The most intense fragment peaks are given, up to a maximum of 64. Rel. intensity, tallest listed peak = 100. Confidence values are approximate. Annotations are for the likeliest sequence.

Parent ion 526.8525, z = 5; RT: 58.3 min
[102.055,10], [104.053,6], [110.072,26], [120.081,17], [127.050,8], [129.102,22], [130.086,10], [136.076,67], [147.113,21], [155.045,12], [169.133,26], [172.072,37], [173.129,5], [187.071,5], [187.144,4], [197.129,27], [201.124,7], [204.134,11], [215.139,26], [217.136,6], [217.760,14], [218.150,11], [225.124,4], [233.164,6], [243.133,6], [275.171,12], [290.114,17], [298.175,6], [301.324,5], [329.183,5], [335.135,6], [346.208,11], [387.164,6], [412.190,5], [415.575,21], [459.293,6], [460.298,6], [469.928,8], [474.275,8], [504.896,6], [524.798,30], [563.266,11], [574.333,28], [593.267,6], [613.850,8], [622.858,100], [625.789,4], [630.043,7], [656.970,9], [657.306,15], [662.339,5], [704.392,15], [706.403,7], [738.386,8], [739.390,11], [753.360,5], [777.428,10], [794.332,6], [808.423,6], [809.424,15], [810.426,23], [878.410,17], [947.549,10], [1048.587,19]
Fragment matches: y1 +K 147.113; y2 +A 218.150; y5 +SEE 563.266; y6 +V 662.339; y8 +TD 878.410; b16^3+ 656.970; y1-18 129.102; y1-17 130.086; y2-17 201.124; y3-18 329.183; a2 217.136; Imm-E 102.055; Imm-M 104.053; Imm-H 110.072; Imm-F 120.081; b16^3+ iso1 657.306
Proposed sequence: IMNHEERFQFPSHVTDVSEEAK (confidence 0.90)
Modifications: none; Molecular formula: C114H172N32O38S; Monoisotopic mass: 2629.2231 Da; Mass error: +1.1 ppm; Matched intensity: 22%; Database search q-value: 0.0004; Protein match: Serine/threonine-protein kinase MRCK beta (Cdc42bpb, Q7TT50); Species: Mus musculus

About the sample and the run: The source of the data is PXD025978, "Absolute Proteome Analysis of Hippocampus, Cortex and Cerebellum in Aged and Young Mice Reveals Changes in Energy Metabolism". Organism of origin: Mus musculus. Recorded for this sample: strain: C57BL/10J; extract: SDS lysate, MED FASP LysC and trypsin digest. Enzyme used for proteolysis: trypsin. The instrument in this experiment was Q Exactive HF; ions were fragmented by HCD.